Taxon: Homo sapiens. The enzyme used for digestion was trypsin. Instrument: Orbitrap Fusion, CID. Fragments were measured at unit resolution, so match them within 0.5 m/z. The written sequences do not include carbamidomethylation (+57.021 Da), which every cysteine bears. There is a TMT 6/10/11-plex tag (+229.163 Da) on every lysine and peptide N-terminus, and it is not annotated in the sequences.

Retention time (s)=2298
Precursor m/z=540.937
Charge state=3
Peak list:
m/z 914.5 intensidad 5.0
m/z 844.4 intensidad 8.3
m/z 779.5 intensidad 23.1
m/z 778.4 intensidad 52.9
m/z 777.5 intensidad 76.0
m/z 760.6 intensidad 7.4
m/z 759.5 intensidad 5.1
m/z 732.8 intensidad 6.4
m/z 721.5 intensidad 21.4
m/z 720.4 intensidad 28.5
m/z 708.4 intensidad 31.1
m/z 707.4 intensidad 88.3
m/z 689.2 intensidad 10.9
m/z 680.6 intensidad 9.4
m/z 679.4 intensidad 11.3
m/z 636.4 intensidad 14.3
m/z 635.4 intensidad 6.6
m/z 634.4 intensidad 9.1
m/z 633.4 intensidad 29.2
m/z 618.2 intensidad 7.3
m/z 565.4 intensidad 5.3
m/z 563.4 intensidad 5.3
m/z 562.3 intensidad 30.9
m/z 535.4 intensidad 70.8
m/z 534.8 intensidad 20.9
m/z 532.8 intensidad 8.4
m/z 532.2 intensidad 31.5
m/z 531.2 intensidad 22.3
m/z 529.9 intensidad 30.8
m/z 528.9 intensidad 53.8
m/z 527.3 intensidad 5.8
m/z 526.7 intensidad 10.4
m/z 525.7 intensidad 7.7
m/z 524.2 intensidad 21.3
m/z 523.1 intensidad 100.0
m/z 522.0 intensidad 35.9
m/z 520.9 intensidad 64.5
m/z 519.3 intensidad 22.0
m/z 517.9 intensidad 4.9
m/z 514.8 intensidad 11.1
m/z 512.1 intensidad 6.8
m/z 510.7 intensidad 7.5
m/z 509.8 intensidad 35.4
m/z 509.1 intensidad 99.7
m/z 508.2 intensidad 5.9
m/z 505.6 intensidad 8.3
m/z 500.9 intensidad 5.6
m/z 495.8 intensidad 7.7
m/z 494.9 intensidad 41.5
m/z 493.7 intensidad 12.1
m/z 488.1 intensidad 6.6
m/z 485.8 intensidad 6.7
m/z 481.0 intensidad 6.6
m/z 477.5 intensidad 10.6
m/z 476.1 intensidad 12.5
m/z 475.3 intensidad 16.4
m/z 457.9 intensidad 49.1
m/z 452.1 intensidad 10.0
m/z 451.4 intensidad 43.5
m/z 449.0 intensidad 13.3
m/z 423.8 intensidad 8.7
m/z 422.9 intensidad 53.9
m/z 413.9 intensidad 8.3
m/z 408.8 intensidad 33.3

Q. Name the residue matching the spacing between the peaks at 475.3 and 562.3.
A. Subtraction gives 87.0, which matches the residue mass of serine (S) (87.0).

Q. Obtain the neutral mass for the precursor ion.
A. Result 1619.789 Da; calc: (m/z − 1.00728) × 3.

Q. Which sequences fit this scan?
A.
  SMTSAHGSASVNSR (99%)

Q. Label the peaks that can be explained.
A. 707.4 b5, 777.5 y8, 535.4 precursor-H2O+++, 422.9 b6++, 457.9 y9++, 451.4 b7++, 494.9 b8++, 708.4 b5 13C, 562.3 y5, 633.4 y6, 720.4 y7, 475.3 y4, 636.4 b4, 679.4 a5, 634.4 y6 13C, 844.4 b6, 485.8 b8-H2O++, 563.4 y5 13C, 759.5 y8-H2O, 914.5 y9

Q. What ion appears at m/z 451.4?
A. Peak at m/z 451.4, assigned b7++: the first 7 residues (SMTSAHG), charge 2+.